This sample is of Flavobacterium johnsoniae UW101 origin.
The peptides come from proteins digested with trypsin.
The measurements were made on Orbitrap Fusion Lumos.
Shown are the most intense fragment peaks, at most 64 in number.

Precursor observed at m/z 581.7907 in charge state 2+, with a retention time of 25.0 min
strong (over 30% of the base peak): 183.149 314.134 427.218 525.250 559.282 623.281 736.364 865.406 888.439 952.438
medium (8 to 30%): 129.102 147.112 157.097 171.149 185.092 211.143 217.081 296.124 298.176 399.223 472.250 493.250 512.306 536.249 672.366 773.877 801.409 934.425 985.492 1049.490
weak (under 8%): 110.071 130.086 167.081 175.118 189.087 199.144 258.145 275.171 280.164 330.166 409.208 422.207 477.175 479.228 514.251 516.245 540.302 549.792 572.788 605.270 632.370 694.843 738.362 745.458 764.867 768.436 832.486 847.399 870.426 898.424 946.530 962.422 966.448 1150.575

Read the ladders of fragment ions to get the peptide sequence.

The precursor m/z of 581.7907 at charge 2+ translates to a neutral mass of 1161.567 Da.

y series, reading in from the C-terminus, initial value water plus a proton (19.018):
y1 147.112: +128.094 = K
y2 275.171: +128.059 = Q
y3 422.207: +147.036 = M(+15.99)
y4 479.228: +57.021 = G
y5 536.249: +57.021 = G
y6 623.281: +87.032 = S
y7 736.364: +113.083 = L/I
y8 865.406: +129.042 = E
y9 952.438: +87.032 = S
y10 1049.490: +97.052 = P
End of the y ladder to MH+: 113.08 = L/I

Reading the b ions from the N-terminus, with a proton (1.007) as the start:
b2 211.143: +210.136 = a gap that could be L/I + P
b3 298.176: +87.033 = S
b4 427.218: +129.042 = E
b5 540.302: +113.084 = L/I

Peptide match LPSEISGGM(ox)QK; calc. mass 1161.570 Da. Caveat: nothing in these steps tells L from I.

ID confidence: very strong
Ion assignments:
147.112 y1
275.171 y2
422.207 y3
479.228 y4
536.249 y5
623.281 y6
736.364 y7
865.406 y8
952.438 y9
1049.490 y10
525.250 y10++
211.143 b2
298.176 b3
427.218 b4
540.302 b5
129.102 y1-H2O
130.086 y1-NH3
258.145 y2-NH3
472.250 y5-CH4SO
559.282 y6-CH4SO
605.270 y6-H2O
672.366 y7-CH4SO
801.409 y8-CH4SO
847.399 y8-H2O
888.439 y9-CH4SO
934.425 y9-H2O
985.492 y10-CH4SO
493.250 y10-CH4SO++
516.245 y10-H2O++
280.164 b3-H2O
409.208 b4-H2O
183.149 a2
399.223 a4
512.306 a5
549.792 p-CH4SO++
572.788 p-H2O++
157.097 internal PS-CO
167.081 internal PS-H2O
185.092 internal PS
189.087 internal SE-CO
217.081 internal SE
296.124 internal PSE-H2O
314.134 internal PSE
330.166 internal SEI
514.251 internal PSEIS